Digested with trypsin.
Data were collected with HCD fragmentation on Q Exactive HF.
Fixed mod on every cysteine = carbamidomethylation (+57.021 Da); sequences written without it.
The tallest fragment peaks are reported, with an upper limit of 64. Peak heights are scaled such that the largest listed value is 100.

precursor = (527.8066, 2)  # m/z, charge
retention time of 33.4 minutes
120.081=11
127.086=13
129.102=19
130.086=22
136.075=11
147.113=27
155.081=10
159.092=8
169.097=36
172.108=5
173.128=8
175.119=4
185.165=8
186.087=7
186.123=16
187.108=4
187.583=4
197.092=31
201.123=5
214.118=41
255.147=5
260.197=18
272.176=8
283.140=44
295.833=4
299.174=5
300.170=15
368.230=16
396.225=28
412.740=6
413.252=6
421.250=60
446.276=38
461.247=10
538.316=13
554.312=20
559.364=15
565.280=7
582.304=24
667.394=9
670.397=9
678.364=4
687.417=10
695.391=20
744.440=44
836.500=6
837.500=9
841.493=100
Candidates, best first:
1. VNPGQIWLK [99%]
Modified residues: none; Theoretical neutral mass: 1053.5971 Da; Mass error: +1.5 ppm; Share of listed intensity explained: 76%; Bond coverage: 7 of 8; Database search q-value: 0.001; Observed mass: 1053.599 Da; Order not fixed by the main ion series: V1-N2
Matched peaks:
m/z 127.086: int. PG-CO
m/z 129.102: y1-H2O
m/z 130.086: y1-NH3
m/z 147.113: y1
m/z 155.081: int. PG
m/z 159.092: Imm-W
m/z 186.087: int. GQ
m/z 186.123: a2
m/z 197.092: b2-NH3
m/z 214.118: b2
m/z 260.197: y2
m/z 272.176: int. IW-CO
m/z 283.140: int. PGQ
m/z 299.174: int. GQI
m/z 300.170: int. IW
m/z 396.225: int. PGQI
m/z 412.740: y7-NH3++
m/z 413.252: int. IWL
m/z 421.250: y7++
m/z 446.276: y3
m/z 559.364: y4
m/z 582.304: int. PGQIW
m/z 670.397: y5-NH3
m/z 687.417: y5
m/z 695.391: int. PGQIWL
m/z 744.440: y6
m/z 841.493: y7